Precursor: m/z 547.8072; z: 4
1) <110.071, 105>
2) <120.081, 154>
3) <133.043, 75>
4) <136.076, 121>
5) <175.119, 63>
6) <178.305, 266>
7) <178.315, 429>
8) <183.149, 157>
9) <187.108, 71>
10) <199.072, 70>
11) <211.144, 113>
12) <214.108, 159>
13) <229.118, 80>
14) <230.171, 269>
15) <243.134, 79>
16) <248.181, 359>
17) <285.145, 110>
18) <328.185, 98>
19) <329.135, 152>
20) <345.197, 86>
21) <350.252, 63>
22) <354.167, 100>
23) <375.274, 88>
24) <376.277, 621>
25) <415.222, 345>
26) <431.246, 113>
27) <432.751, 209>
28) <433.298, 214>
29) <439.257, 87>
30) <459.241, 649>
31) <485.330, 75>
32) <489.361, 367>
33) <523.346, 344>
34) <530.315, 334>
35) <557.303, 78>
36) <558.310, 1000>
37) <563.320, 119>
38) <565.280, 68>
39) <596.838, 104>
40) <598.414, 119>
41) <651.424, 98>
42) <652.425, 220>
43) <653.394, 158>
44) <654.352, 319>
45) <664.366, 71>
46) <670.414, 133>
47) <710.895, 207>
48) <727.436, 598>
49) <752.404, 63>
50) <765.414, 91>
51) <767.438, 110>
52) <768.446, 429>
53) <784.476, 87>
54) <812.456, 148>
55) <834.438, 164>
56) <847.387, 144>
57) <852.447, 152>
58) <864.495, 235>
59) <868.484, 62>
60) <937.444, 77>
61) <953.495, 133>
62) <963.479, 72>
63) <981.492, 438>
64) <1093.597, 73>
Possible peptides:
1. [TMT6plex]-DNVPLIDVTQHGFFK[TMT6plex] - 90%
Mods: a TMT 6/10/11-plex tag on the N-terminus and a TMT 6/10/11-plex tag on K15 | Calculated monoisotopic mass: 2187.2094 Da | Mass error: -4.4 ppm | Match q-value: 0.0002 | Order not shown by the fragments: T9-Q10
Fragment matches: b3 = 558.31; b2 = 459.24; y1 = 376.28; y4 = 727.44; b5 = 768.45; y2 = 523.35; a3 = 530.32; y9^2 = 654.35; cleaved tag = 230.17; y5 = 864.50; y5^2 = 432.75; y10^2 = 710.90; y3-17 = 653.39; int. PL-28 = 183.15; imm. F = 120.08; y3 = 670.41; a2 = 431.25; int. PL = 211.14; y11^2 = 767.44; imm. H = 110.07; y8^2 = 596.84; int. IDV = 328.19; int. PLID = 439.26; b1 = 345.20; int. ID = 229.12; y7 = 1093.60

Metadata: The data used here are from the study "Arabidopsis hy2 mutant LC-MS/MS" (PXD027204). The origin of the sample is Arabidopsis thaliana. The study asks how the phytochromobilin synthase gene HY2 takes part in the salt stress response of Arabidopsis. Seedlings of wild type (Col-4) and the hy2 mutant were treated with 200 mM NaCl or water (mock) for 5 h. Proteins were compared by TMT6-labelled quantitative proteomics with peptide pre-fractionation. Sample details: strain: Col-4; material: seedlings; genotype: wild type; medium: half-strength Murashige and Skoog, 1% sucrose, agar; fraction: 5. The proteins underwent trypsin digestion. How were the spectra acquired? On Orbitrap Fusion Lumos, using HCD.